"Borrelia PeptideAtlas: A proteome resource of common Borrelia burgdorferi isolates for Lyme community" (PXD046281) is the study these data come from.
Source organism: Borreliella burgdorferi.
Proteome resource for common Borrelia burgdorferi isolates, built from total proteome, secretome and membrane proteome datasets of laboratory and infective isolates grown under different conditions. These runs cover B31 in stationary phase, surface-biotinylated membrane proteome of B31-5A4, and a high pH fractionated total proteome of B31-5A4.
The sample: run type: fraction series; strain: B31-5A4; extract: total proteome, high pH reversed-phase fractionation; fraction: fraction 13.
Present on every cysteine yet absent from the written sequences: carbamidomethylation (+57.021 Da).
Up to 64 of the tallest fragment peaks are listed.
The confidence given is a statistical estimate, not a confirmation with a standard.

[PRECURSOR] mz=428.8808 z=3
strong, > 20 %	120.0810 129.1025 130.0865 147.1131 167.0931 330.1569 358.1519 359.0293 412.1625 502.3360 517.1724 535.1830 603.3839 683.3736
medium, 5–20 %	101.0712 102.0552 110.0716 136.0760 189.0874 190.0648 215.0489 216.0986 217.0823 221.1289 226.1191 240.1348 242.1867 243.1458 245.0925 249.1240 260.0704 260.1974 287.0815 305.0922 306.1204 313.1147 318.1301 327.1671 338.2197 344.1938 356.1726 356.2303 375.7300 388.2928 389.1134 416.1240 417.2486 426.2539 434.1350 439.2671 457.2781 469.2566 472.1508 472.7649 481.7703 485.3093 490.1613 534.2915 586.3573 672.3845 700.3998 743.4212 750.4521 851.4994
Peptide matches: no confident match
Precursor neutral mass: 1283.621 Da